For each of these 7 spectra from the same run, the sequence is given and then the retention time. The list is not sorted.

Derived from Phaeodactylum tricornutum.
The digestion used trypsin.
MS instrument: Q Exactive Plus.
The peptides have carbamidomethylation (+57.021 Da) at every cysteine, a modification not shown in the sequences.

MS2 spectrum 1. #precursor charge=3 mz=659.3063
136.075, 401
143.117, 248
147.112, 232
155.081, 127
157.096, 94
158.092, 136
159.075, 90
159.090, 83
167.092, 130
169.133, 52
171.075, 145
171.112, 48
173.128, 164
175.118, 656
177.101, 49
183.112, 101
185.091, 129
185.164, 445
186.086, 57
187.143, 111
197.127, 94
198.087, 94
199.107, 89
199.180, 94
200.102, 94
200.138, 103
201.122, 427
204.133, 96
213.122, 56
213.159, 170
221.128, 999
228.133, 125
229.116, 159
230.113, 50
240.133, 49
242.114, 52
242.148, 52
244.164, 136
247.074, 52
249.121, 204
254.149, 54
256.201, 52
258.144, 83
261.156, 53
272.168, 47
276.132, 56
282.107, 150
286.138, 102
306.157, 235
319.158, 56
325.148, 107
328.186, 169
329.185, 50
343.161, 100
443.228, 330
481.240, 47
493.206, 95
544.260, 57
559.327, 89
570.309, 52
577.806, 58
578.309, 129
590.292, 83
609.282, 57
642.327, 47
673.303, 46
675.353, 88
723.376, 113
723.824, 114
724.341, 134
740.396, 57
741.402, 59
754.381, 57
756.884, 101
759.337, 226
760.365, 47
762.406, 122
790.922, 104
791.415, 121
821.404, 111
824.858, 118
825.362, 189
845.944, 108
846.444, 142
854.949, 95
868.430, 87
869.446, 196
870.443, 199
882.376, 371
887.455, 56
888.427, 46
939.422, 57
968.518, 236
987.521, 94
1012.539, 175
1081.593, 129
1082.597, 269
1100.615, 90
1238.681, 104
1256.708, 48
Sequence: VLDMATEESDNPDLRDR
Match confidence: 0.99
Not ruled out: nothing close
Peak labels: y1 at 175.118; y4 at 559.327; y7++ at 443.228; y9++ at 544.260; y11++ at 673.303; y12++ at 723.824; y13++ at 759.337; y14++ at 824.858; y15++ at 882.376; b2 at 213.159; b3 at 328.186; b7 at 760.365; y1-NH3 at 158.092; y6-NH3 at 754.381; y7-NH3 at 868.430; a2 at 185.164; y14++ iso1 at 825.362
RT (min): 34.7

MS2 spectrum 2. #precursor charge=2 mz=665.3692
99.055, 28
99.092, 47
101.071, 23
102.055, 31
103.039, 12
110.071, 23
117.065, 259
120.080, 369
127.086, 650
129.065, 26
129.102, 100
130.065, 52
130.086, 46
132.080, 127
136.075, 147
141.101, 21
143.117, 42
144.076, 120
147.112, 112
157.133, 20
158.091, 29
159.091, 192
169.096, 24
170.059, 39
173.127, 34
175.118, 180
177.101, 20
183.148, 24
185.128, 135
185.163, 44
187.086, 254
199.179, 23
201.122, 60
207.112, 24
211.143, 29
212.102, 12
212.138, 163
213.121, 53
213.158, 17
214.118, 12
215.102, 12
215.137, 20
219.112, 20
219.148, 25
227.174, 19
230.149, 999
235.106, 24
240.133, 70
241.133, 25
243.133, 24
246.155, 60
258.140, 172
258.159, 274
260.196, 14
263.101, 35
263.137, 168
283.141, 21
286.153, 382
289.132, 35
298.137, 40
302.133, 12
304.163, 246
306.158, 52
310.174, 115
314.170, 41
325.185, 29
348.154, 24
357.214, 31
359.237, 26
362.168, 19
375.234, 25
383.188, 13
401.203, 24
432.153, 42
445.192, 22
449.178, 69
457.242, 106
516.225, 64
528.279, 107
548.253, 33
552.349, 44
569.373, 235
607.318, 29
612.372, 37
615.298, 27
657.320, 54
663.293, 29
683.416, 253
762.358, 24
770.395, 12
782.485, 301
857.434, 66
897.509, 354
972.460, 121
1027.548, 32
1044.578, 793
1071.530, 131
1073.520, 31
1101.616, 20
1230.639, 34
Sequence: VWFDVNPLLAR
Match confidence: 0.99
Not ruled out: nothing close
Peak labels: y1 at 175.118; y2 at 246.155; y3 at 359.237; y5 at 569.373; y6 at 683.416; y7 at 782.485; y8 at 897.509; y9 at 1044.578; b2 at 286.153; b4 at 548.253; y1-NH3 at 158.091; y5-NH3 at 552.349; y9-NH3 at 1027.548; y10-NH3++ at 607.318; a2 at 258.159; int. NPL at 325.185; int. FDV at 362.168; int. WFD at 449.178; F immonium at 120.080; W immonium at 159.091
RT (min): 71.8

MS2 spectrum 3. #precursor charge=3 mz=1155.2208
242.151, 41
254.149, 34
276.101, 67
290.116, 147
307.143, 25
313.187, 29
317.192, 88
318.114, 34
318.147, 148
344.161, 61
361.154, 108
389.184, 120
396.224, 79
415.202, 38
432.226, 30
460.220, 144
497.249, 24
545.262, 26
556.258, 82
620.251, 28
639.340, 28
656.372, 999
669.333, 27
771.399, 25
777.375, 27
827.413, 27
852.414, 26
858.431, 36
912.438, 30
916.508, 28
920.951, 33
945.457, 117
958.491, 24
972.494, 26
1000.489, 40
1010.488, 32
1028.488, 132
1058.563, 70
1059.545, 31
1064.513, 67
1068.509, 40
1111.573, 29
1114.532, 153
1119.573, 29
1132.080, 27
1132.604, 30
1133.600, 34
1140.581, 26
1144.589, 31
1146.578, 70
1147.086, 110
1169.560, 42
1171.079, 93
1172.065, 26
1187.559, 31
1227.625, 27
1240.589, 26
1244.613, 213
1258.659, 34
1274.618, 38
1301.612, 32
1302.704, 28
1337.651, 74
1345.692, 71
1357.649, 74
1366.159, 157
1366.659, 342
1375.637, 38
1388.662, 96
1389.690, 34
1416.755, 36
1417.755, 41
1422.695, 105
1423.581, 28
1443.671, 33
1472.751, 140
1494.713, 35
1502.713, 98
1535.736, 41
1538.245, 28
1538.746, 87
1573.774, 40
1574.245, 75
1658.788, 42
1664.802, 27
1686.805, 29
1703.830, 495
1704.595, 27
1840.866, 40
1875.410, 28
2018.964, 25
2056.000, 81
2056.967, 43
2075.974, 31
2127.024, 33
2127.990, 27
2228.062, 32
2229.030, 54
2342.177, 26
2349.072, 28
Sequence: VAM(ox)AACLGWFITAGGTHPAFNSELSSDPLEAAR
Match confidence: 0.99
Not ruled out: nothing close
Peak labels: y3 at 317.192; y6 at 656.372; y7 at 771.399; y8 at 858.431; y9 at 945.457; y10 at 1058.563; y12 at 1274.618; y13 at 1388.662; y14 at 1535.736; y16 at 1703.830; y16++ at 852.414; y17 at 1840.866; y17++ at 920.951; y20 at 2056.000; y20++ at 1028.488; y21 at 2127.024; y22 at 2228.062; y22++ at 1114.532; y23++ at 1171.079; y24++ at 1244.613; y26++ at 1366.159; y27++ at 1422.695; y28++ at 1502.713; y29++ at 1538.245; y30++ at 1573.774; b3 at 318.147; b4 at 389.184; b5 at 460.220; b6 at 620.251; b12 at 1337.651; b20 at 2075.974; b30++ at 1574.245; y6-NH3 at 639.340; y11-H2O at 1169.560; y16-NH3 at 1686.805; y17-NH3++ at 912.438; y26-NH3++ at 1357.649; b3-CH4SO at 254.149; b5-CH4SO at 396.224; b6-CH4SO at 556.258; a5 at 432.226; int. AM(ox)A at 290.116; int. AM(ox)AA at 361.154; y26++ iso1 at 1366.659; y29++ iso1 at 1538.746
RT (min): 72.5

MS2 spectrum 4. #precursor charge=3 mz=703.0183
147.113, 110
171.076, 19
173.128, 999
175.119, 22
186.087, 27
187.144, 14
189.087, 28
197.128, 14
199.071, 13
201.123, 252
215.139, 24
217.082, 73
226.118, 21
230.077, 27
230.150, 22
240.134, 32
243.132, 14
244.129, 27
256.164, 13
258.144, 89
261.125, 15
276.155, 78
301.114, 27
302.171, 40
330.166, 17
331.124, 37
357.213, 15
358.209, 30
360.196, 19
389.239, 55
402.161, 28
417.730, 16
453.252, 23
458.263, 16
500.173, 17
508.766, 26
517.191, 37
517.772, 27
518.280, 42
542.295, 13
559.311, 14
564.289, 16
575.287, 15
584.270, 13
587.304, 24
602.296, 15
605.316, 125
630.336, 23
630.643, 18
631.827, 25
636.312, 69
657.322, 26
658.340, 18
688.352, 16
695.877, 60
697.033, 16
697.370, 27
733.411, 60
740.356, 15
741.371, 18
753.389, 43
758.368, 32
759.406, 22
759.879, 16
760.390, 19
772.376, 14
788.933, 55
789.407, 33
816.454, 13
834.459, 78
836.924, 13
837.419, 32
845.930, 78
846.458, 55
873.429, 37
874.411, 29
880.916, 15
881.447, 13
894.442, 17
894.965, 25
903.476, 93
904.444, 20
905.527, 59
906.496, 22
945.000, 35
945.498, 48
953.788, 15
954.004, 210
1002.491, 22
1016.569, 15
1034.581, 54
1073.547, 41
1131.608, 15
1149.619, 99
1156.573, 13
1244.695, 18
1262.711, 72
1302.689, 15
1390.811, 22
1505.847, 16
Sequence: SLTDNADKLDEATKSEIEK
Match confidence: 0.99
Not ruled out: nothing close
Peak labels: y1 at 147.113; y2 at 276.155; y3 at 389.239; y4 at 518.280; y5 at 605.316; y6 at 733.411; y7 at 834.459; y7++ at 417.730; y8++ at 453.252; y9++ at 517.772; y10++ at 575.287; y11++ at 631.827; y12++ at 695.877; y13++ at 753.389; y15++ at 845.930; y17+++ at 636.312; b2 at 201.123; b3 at 302.171; y2-H2O at 258.144; y5-H2O at 587.304; y7-H2O at 816.454; y9-H2O++ at 508.766; y15-H2O++ at 836.924; y15-NH3++ at 837.419; y16-H2O++ at 894.442; b6-H2O at 584.270; a2 at 173.128; int. NA at 186.087; int. LT-CO at 187.144; int. TD-CO at 189.087; int. LT-H2O at 197.128; int. TD-H2O at 199.071; int. LT at 215.139; int. TD at 217.082; int. DN at 230.077; int. TK at 230.150; int. EI at 243.132; int. DK at 244.129; int. DNA at 301.114; int. LTD at 330.166; int. TDN at 331.124; int. DKL at 357.213; int. TDNA at 402.161; int. KSEI at 458.263
RT (min): 34.5

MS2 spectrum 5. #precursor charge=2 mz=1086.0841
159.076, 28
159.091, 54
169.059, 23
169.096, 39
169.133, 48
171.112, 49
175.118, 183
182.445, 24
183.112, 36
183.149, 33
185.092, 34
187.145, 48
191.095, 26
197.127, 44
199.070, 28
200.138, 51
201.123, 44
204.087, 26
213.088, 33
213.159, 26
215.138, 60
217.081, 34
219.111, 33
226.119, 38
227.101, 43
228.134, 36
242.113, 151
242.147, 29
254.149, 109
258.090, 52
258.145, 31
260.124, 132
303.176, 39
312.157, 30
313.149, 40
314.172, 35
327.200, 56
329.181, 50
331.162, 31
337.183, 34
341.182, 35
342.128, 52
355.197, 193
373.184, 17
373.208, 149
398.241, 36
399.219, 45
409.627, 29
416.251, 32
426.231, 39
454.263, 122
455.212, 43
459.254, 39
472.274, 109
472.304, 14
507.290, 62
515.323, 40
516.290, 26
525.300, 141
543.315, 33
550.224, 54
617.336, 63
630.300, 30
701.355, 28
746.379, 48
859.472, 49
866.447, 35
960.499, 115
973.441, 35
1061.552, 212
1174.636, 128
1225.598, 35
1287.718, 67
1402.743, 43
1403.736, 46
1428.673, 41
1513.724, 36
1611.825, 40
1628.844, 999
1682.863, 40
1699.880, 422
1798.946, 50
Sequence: TGTLVAPEDLLTTLETNVAGR
Match confidence: 0.99
Not ruled out: nothing close
Peak labels: y1 at 175.118; y3 at 303.176; y5 at 516.290; y6 at 617.336; y7 at 746.379; y8 at 859.472; y9 at 960.499; y10 at 1061.552; y11 at 1174.636; y12 at 1287.718; y13 at 1402.743; y15 at 1628.844; y16 at 1699.880; y17 at 1798.946; b2 at 159.076; b3 at 260.124; b4 at 373.208; b5 at 472.274; b6 at 543.315; y15-NH3 at 1611.825; y16-NH3 at 1682.863; b3-H2O at 242.113; b4-H2O at 355.197; b5-H2O at 454.263; b6-H2O at 525.300; int. AP at 169.096; int. VA at 171.112; int. TL-CO at 187.145; int. TL-H2O at 197.127; int. LV at 213.159; int. TL at 215.138; int. PE at 227.101; int. VAG at 228.134; int. PED at 342.128; int. PEDL at 455.212; y13 iso1 at 1403.736
RT (min): 82.5

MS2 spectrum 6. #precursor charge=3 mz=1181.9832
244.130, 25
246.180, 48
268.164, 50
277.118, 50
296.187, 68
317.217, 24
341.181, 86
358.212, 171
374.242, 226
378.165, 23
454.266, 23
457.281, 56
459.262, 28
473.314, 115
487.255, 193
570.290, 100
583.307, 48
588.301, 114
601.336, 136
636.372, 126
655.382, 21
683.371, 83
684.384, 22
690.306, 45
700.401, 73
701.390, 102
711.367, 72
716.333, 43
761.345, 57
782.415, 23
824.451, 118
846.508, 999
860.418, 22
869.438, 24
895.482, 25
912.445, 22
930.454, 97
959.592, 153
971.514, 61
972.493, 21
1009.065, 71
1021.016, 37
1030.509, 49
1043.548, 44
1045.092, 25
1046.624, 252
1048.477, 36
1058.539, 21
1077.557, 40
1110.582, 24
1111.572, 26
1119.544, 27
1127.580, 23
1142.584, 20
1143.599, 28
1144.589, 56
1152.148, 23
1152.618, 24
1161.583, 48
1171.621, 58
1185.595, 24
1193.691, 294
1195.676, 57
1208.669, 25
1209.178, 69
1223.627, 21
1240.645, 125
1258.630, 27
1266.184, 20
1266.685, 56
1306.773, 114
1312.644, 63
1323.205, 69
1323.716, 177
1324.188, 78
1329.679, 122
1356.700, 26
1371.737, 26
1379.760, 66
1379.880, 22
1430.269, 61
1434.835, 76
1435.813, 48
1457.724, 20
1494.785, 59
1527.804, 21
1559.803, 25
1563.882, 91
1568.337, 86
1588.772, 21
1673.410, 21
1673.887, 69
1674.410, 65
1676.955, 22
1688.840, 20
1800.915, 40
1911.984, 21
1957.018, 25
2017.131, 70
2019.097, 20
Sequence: VVPLFETLNDLTNAPDKLEQLFSIPLYVGAVK
Match confidence: 0.99
Not ruled out: nothing close
Peak labels: y2 at 246.180; y3 at 317.217; y4 at 374.242; y5 at 473.314; y6 at 636.372; y8 at 846.508; y9 at 959.592; y10 at 1046.624; y11 at 1193.691; y12 at 1306.773; y13 at 1434.835; y14 at 1563.882; y15 at 1676.955; y18 at 2017.131; y18++ at 1009.065; y21++ at 1152.148; y22++ at 1208.669; y23++ at 1266.184; y24++ at 1323.205; y25++ at 1379.760; y26++ at 1430.269; y27++ at 1494.785; y28++ at 1568.337; y30++ at 1673.410; b14 at 1527.804; y28-NH3++ at 1559.803; b10-H2O at 1110.582; b10-NH3 at 1111.572; b22-H2O++ at 1240.645; int. DK at 244.130; int. FE at 277.118; int. PDK at 341.181; int. PLF at 358.212; int. FET at 378.165; int. PDKL at 454.266; int. VPLF at 457.281; int. PLFE at 487.255; int. PDKLE at 583.307; int. PLFET at 588.301; int. PLYVGA at 601.336; int. PLFETL at 701.390; int. PDKLEQ at 711.367; y22++ iso1 at 1209.178; y23++ iso1 at 1266.685; y24++ iso1 at 1323.716
Further peaks fit a co-eluting peptide: AAVVTGNFEEDIGATLPLGFWDPLGLVADGNQEK [z=3] - y6 at 690.306; y7 at 761.345; y10 at 1030.509; y11 at 1143.599
RT (min): 106.3

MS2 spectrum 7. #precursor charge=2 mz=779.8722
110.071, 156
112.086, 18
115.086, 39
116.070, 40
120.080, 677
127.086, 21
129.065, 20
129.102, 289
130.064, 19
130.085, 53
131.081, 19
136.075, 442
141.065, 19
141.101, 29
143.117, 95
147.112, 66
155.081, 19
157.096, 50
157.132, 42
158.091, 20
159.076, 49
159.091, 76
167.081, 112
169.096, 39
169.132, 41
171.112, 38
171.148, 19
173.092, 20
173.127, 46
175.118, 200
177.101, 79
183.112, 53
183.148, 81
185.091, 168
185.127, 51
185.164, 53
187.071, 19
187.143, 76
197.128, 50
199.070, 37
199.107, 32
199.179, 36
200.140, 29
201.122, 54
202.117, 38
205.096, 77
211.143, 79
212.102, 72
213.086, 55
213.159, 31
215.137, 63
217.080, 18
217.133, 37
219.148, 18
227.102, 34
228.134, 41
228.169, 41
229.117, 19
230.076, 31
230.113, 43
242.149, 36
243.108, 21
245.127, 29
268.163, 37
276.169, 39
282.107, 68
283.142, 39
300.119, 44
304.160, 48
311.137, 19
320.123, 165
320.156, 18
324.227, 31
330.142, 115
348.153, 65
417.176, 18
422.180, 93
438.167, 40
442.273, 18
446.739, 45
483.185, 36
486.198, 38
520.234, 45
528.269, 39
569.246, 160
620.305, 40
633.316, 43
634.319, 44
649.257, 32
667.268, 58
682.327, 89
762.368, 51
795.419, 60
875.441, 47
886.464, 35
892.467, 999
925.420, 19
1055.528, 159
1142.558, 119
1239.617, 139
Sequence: FGDPSYPLLFSCR
Match confidence: 0.99
Not ruled out: nothing close
Peak labels: y1 at 175.118; y3 at 422.180; y4 at 569.246; y5 at 682.327; y6 at 795.419; y7 at 892.467; y7++ at 446.739; y8 at 1055.528; y8++ at 528.269; y9 at 1142.558; y10 at 1239.617; y10++ at 620.305; b2 at 205.096; b3 at 320.123; b4 at 417.176; b6 at 667.268; y1-NH3 at 158.091; y7-NH3 at 875.441; b5-H2O at 486.198; b6-H2O at 649.257; a2 at 177.101; int. PS-CO at 157.096; int. PS-H2O at 167.081; int. PL-CO at 183.148; int. PS at 185.091; int. PL at 211.143; int. DP at 213.086; int. DPS-H2O at 282.107; int. DPS at 300.119; int. PLL at 324.227; int. PSY-H2O at 330.142; int. PSY at 348.153; R-NH3 immonium at 112.086; F immonium at 120.080; Y immonium at 136.075
RT (min): 64.5